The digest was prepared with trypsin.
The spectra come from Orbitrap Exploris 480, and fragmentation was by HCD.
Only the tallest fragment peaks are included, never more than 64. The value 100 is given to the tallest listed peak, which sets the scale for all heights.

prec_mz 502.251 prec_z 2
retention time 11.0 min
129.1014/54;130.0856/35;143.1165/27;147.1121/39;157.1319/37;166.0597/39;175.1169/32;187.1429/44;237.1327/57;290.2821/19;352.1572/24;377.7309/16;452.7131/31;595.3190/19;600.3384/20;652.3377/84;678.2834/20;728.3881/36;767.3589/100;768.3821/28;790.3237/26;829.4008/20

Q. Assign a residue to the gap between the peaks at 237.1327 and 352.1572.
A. The interval measures 115.0245 and matches aspartate (D), residue mass 115.0269.

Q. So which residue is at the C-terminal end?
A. R (arginine).

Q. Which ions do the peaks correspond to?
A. 175.1169 -> y1 | 237.1327 -> b2 | 352.1572 -> b3 | 452.7131 -> y8++ | 595.3190 -> y5 | 652.3377 -> y6 | 767.3589 -> y7

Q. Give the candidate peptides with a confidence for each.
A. VHDGPPPER - firm

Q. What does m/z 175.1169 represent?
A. The signal at m/z 175.1169 is annotated y1: the last residue (R), charge 1+.

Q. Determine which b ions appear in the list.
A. b2 and b3.